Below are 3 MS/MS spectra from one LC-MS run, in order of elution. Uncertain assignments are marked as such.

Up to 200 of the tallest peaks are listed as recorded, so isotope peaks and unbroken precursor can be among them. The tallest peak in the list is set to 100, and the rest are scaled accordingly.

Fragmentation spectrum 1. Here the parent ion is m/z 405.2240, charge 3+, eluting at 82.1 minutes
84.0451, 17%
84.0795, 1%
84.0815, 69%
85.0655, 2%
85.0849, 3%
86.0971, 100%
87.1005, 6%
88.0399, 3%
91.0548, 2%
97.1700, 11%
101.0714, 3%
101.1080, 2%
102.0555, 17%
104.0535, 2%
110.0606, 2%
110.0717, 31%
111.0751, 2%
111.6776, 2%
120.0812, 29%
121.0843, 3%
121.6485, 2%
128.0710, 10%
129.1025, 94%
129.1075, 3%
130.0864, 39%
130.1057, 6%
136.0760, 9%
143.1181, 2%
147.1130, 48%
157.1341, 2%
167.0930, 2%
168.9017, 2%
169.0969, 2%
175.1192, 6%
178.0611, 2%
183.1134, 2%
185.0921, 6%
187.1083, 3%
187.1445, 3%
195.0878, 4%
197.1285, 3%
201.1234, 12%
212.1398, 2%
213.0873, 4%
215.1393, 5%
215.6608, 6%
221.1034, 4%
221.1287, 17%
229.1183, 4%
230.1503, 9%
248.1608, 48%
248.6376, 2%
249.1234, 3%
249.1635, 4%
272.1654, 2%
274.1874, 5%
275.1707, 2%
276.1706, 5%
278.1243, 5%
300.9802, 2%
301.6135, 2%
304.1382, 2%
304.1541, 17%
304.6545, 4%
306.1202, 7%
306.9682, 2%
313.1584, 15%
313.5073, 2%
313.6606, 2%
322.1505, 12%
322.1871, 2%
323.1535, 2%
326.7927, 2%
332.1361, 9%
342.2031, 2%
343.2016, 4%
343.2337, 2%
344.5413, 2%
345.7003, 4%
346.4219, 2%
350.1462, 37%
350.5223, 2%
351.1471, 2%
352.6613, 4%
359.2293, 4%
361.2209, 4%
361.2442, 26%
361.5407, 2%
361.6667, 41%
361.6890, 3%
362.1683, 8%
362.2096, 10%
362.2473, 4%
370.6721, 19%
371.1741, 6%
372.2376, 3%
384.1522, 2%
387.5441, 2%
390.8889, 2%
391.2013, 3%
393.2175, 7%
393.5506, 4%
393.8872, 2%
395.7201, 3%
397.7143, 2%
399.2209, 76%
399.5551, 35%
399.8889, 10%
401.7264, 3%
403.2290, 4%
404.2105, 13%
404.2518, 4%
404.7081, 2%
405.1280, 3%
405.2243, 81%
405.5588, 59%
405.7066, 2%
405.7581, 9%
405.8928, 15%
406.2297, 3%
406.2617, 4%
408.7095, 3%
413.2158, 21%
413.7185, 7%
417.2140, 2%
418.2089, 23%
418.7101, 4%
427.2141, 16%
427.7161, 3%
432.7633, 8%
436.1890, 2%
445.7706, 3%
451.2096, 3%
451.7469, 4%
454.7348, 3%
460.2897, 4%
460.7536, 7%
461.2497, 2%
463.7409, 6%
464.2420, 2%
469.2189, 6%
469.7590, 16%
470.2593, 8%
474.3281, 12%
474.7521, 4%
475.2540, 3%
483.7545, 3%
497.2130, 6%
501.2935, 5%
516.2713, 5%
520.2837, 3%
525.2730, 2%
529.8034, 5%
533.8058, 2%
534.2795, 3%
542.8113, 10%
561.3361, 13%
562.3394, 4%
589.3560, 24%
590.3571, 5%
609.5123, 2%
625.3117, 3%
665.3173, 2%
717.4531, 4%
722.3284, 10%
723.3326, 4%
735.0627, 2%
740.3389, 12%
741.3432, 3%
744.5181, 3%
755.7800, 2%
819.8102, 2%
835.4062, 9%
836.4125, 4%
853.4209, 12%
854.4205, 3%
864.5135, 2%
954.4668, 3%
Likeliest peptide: [+26.0157]-EGHFKDIITK
Chance of being right: 90%
Protein: Clathrin heavy chain (Chc, P29742); Organism: Drosophila melanogaster
Annotated peaks:
- 84.0451: Imm-E-H2O
- 84.0815: Imm-K-NH3
- 85.0849: Imm-K-NH3+i
- 86.0971: Imm-L/I
- 87.1005: Imm-L/I+i
- 88.0399: Imm-D
- 101.1080: Imm-K
- 102.0555: Imm-E
- 110.0717: Imm-H
- 111.0751: Imm-H+i
- 120.0812: Imm-F
- 121.0843: Imm-F+i
- 128.0710: a1
- 129.1025: y1-H2O
- 130.0864: y1-NH3
- 130.1057: y1-H2O+i
- 147.1130: y1
- 167.0930: GH-CO internal
- 185.0921: a2
- 187.1445: IT-CO internal
- 195.0878: GH internal
- 197.1285: IT-H2O internal
- 201.1234: DI-CO internal
- 213.0873: b2
- 215.1393: IT internal
- 229.1183: DI internal
- 230.1503: y2-H2O
- 248.1608: y2
- 249.1635: y2+i
- 276.1706: FK internal
- 304.1541: b5-H2O(2+)
- 304.6545: b5-H2O(2+)+i
- 313.1584: b5(2+)
- 313.6606: b5(2+)+i
- 322.1505: a3
- 323.1535: a3+i
- 332.1361: b3-H2O
- 342.2031: DII internal
- 343.2337: y3-H2O
- 350.1462: b3
- 351.1471: b3+i
- 359.2293: y6(2+)
- 361.2442: y3
- 361.6667: b6-H2O(2+)
- 362.1683: b6-H2O(2+)+i
- 370.6721: b6(2+)
- 371.1741: b6(2+)+i
- 399.2209: prec-H2O(3+)
- 399.5551: prec-H2O(3+)+i
- 399.8889: prec-H2O(3+)+2i
- 405.2243: prec(3+)
- 405.5588: prec(3+)+i
- 405.8928: prec(3+)+2i
- 406.2297: prec(3+)+3i
- 418.2089: b7-H2O(2+)
- 418.7101: b7-H2O(2+)+i
- 427.2141: b7(2+)
- 427.7161: b7(2+)+i
- 432.7633: y7(2+)
- 469.2189: a4
- 474.3281: y4
- 474.7521: b8-H2O(2+)
- 475.2540: b8-H2O(2+)+i
- 483.7545: b8(2+)
- 497.2130: b4
- 501.2935: y8(2+)
- 525.2730: b9-H2O(2+)
- 529.8034: y9(2+)
- 534.2795: b9(2+)
- 589.3560: y5
- 590.3571: y5+i
- 625.3117: b5
- 717.4531: y6
- 722.3284: b6-H2O
- 723.3326: b6-H2O+i
- 740.3389: b6
- 741.3432: b6+i
- 835.4062: b7-H2O
- 836.4125: b7-H2O+i
- 853.4209: b7
- 854.4205: b7+i
- 864.5135: y7

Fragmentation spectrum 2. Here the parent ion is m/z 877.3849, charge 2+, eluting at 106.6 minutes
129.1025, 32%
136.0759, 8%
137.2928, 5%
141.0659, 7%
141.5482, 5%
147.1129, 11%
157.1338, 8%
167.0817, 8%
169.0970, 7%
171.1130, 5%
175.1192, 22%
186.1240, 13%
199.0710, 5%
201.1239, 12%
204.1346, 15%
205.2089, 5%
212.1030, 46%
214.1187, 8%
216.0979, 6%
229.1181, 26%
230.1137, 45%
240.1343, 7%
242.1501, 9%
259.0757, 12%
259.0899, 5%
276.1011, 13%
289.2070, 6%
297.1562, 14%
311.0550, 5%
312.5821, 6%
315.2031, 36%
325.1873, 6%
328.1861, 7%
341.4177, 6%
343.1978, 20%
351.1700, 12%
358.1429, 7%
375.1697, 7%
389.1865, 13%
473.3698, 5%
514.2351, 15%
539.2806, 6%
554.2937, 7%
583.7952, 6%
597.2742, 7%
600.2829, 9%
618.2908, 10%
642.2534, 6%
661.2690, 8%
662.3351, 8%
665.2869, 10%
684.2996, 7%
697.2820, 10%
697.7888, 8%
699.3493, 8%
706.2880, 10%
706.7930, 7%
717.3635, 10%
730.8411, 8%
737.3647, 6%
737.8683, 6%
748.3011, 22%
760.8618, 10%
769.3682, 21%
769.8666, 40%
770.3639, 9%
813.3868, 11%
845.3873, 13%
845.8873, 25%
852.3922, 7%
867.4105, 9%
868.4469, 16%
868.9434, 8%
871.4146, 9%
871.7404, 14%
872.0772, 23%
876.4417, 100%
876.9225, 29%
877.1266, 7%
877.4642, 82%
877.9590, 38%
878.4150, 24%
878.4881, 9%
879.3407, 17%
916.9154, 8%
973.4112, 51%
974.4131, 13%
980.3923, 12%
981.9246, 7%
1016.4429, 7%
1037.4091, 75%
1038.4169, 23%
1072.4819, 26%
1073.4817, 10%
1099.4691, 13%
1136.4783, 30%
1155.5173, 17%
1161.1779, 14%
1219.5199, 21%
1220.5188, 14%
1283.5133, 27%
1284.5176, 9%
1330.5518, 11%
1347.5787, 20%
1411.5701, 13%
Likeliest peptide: ASAIQM[+15.9949]VGTMSM[+31.9898]YMGK
Chance of being right: 50%
Close rivals: ASAIQM[+15.9949]VGTMSMYM[+31.9898]GK (40%)
These differ only in where the modification sits.
Annotated peaks (best match):
- 129.1025: y1-H2O
- 136.0759: Imm-Y
- 141.0659: b2-H2O
- 147.1129: y1
- 186.1240: y2-H2O
- 204.1346: y2
- 212.1030: b3-H2O
- 230.1137: b3
- 315.2031: a4
- 325.1873: b4-H2O
- 343.1978: b4
- 375.1697: QM[+15.9949]V internal
- 389.1865: IQM[+15.9949] internal
- 554.2937: b6-CH4SO
- 600.2829: b6-H2O
- 618.2908: b6
- 661.2690: y5
- 697.2820: y12-H2O(2+)
- 697.7888: y12-H2O(2+)+i
- 699.3493: b7-H2O
- 706.2880: y12(2+)
- 706.7930: y12(2+)+i
- 717.3635: b7
- 748.3011: y6
- 845.3873: prec-CH4SO(2+)
- 845.8873: prec-CH4SO(2+)+i
- 879.3407: y7
- 980.3923: y8
- 1037.4091: y9
- 1038.4169: y9+i
- 1136.4783: y10
- 1219.5199: y11-CH4SO
- 1220.5188: y11-CH4SO+i
- 1283.5133: y11
- 1284.5176: y11+i
- 1347.5787: y12-CH4SO
- 1411.5701: y12

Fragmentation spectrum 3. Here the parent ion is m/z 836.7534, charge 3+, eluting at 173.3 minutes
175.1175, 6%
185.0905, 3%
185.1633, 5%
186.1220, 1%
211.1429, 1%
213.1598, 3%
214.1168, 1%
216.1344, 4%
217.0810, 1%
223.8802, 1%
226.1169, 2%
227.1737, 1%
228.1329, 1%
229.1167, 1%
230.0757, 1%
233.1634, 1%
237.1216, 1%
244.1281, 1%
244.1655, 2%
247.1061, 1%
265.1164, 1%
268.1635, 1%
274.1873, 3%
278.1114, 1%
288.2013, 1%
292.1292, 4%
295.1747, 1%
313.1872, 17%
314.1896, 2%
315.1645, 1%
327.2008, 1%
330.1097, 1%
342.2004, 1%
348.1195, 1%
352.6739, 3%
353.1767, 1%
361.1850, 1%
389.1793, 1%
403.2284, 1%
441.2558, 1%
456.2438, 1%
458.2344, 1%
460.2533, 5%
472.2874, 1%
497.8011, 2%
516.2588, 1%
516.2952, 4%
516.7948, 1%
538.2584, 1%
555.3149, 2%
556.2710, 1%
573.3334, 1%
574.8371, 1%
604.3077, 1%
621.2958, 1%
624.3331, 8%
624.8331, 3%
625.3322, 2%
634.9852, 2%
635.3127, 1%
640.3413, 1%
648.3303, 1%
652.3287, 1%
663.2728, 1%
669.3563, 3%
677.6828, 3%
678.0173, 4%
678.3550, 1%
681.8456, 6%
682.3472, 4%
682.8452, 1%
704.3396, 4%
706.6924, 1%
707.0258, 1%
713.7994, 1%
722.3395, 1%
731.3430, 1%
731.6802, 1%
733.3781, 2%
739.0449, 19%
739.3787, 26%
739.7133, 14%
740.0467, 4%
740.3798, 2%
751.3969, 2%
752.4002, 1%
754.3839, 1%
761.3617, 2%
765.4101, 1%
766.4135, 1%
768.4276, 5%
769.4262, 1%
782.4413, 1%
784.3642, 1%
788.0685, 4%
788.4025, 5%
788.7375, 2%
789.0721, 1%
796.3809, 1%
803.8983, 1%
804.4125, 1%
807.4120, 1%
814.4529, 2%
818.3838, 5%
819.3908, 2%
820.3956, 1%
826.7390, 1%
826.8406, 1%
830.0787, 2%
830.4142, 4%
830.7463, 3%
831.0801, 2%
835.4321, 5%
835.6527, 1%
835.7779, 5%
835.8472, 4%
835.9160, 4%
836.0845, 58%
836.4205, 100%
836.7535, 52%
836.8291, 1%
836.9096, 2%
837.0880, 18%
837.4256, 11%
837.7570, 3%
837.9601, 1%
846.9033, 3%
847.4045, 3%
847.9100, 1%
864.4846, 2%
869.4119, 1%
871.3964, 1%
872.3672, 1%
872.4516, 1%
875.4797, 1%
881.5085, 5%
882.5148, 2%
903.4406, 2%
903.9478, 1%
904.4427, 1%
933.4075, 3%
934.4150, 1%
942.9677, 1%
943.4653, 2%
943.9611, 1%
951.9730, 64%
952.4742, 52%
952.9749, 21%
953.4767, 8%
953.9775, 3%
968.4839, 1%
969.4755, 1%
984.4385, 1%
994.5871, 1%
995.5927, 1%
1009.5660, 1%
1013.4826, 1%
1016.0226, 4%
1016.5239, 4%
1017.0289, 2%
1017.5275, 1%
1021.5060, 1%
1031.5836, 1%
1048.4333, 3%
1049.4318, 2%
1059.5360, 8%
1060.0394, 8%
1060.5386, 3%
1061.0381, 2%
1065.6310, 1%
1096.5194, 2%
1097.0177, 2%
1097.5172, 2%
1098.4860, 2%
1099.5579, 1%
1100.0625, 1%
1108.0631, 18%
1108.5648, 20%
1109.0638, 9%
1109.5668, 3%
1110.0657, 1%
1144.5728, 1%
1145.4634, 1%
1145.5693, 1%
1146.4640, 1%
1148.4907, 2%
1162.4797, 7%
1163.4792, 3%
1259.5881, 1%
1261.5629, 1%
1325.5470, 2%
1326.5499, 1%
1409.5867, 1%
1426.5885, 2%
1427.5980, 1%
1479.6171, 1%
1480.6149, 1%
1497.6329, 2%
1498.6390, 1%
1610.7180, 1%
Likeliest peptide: SGFPSKPITNDDTDRIFVC[+125.0477]LR with an M+2 precursor
Chance of being right: 99%
Protein: Coatomer subunit beta (betaCOP, P45437); Organism: Drosophila melanogaster
Annotated peaks:
- 175.1175: y1
- 185.0905: PS internal
- 211.1429: PI internal
- 216.1344: SK internal
- 217.0810: DT internal
- 230.0757: ND internal
- 288.2013: y2
- 292.1292: b3
- 295.1747: PSK-H2O internal
- 313.1872: PSK internal
- 314.1896: PSK internal+i
- 361.1850: a4
- 389.1793: b4
- 460.2533: FPSK internal
- 516.2588: y3
- 516.2952: y7(2+)
- 516.7948: y7(2+)+i
- 604.3077: b6
- 621.2958: b12-H2O(2+)
- 624.3331: y9(2+)
- 624.8331: y9(2+)+i
- 625.3322: y9(2+)+2i
- 681.8456: y10(2+)
- 682.3472: y10(2+)+i
- 682.8452: y10(2+)+2i
- 739.0449: y18(3+)
- 739.3787: y18(3+)+i
- 739.7133: y18(3+)+2i
- 740.0467: y18(3+)+3i
- 788.0685: y19(3+)
- 788.4025: y19(3+)+i
- 788.7375: y19(3+)+2i
- 789.0721: y19(3+)+3i
- 796.3809: y12(2+)
- 814.4529: b8
- 830.0787: prec-H2O(3+)
- 830.4142: prec-NH3(3+)
- 830.7463: prec-NH3(3+)+i
- 831.0801: prec-NH3(3+)+2i
- 836.0845: prec(3+)
- 836.4205: prec(3+)+i
- 836.7535: prec(3+)+2i
- 837.0880: prec(3+)+3i
- 846.9033: y13(2+)
- 847.4045: y13(2+)+i
- 847.9100: y13(2+)+2i
- 875.4797: y6
- 903.4406: y14(2+)
- 903.9478: y14(2+)+i
- 904.4427: y14(2+)+2i
- 942.9677: y15-H2O(2+)
- 943.4653: y15-NH3(2+)
- 943.9611: y15-NH3(2+)+i
- 951.9730: y15(2+)
- 952.4742: y15(2+)+i
- 952.9749: y15(2+)+2i
- 953.4767: y15(2+)+3i
- 1016.0226: y16(2+)
- 1016.5239: y16(2+)+i
- 1017.0289: y16(2+)+2i
- 1017.5275: y16(2+)+3i
- 1031.5836: y7
- 1059.5360: y17(2+)
- 1060.0394: y17(2+)+i
- 1060.5386: y17(2+)+2i
- 1061.0381: y17(2+)+3i
- 1099.5579: y18-NH3(2+)
- 1100.0625: y18-NH3(2+)+i
- 1108.0631: y18(2+)
- 1108.5648: y18(2+)+i
- 1109.0638: y18(2+)+2i
- 1109.5668: y18(2+)+3i
- 1144.5728: b11
- 1145.5693: b11+i
- 1259.5881: b12

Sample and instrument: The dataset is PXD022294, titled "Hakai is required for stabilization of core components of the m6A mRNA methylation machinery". The sample was obtained from Drosophila melanogaster. Sample conditions: strain: S2R+; material: cells; genotype: control knockdown (lacZ dsRNA). Peptides were generated by digestion with trypsin. Mass spectrometer Q Exactive Plus, fragmentation HCD.